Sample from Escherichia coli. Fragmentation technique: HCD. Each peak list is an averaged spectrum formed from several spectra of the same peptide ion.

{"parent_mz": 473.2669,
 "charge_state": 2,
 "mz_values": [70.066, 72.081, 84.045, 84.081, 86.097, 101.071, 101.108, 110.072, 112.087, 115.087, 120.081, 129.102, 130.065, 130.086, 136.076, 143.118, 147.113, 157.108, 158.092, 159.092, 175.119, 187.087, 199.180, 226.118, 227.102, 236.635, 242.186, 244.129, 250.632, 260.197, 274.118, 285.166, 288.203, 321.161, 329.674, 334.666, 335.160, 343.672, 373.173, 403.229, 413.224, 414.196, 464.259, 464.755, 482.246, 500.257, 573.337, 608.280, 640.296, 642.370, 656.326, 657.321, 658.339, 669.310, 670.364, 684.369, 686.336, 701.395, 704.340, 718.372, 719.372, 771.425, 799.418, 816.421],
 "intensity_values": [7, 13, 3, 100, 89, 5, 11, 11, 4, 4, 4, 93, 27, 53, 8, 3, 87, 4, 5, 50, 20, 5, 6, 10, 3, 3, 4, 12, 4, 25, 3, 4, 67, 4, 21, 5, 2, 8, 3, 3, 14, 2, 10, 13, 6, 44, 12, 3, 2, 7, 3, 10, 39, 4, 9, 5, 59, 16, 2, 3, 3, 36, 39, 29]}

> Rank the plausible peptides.
1. RQQSWLK (prob. 0.98)

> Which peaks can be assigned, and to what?
imm. K-NH3 at 84.081, y1-H2O+ at 129.102, imm. L/I at 86.097, y1+ at 147.113, b5+ at 686.336, y1-NH3+ at 130.086, imm. W at 159.092, b4+ at 500.257, a5+ at 658.339, b6+ at 799.418, a6+ at 771.425, y2+ at 260.197, b3+ at 413.224, p-NH3++ at 464.755, imm. K at 101.108, p-H2O++ at 464.259, b5++ at 343.672, b4-H2O+ at 482.246, b5-H2O++ at 334.666, imm. Q at 101.071, imm. R-NH3 at 112.087, y2-H2O+ at 242.186, b5-NH3+ at 669.310, b2+ at 285.166, b4++ at 250.632, internal SW at 274.118, imm. Q-NH3 at 84.045, b5-NH3++ at 335.160

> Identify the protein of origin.
Bifunctional aspartokinase/homoserine dehydrogenase 1 (thrA, P00561), residues 486 to 492.

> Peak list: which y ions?
y1 and y2.

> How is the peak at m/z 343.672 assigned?
m/z 343.672 represents b5++, namely the first 5 residues (RQQSW), charge 2+.

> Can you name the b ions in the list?
b2, b3, b4, b5 and b6.